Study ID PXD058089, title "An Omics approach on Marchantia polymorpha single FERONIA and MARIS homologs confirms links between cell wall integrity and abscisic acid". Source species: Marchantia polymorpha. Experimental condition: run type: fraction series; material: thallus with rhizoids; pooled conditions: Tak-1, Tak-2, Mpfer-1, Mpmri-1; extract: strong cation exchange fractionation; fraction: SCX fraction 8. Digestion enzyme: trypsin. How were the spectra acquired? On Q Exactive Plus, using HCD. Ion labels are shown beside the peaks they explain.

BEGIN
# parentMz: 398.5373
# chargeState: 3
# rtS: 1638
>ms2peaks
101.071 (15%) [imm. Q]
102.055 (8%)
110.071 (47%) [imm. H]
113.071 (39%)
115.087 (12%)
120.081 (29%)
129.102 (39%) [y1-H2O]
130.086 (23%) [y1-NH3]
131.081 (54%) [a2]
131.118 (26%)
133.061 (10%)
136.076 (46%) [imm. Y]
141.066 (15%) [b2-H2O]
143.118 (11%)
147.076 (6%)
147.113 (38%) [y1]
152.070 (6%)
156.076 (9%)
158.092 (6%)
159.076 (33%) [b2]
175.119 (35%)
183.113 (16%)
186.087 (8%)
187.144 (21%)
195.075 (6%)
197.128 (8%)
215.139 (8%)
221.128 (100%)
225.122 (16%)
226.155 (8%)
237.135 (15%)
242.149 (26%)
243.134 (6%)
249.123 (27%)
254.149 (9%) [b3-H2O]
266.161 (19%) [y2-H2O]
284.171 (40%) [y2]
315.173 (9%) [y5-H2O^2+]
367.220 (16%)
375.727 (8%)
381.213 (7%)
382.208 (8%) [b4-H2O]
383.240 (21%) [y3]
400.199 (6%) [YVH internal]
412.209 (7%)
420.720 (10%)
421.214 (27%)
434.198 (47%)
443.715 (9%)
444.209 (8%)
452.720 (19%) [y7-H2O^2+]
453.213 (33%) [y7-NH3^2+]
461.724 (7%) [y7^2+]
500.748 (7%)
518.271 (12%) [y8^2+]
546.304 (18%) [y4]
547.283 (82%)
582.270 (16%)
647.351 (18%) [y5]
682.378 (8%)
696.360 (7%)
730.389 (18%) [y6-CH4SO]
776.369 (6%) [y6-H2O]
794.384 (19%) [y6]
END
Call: GTLQM[+15.9949]TYVHK, firm
Modified residues: oxidation on M5; Mass error: -0.8 ppm; Measured neutral mass: 1192.590 Da; Order not shown by the fragments: G1-T2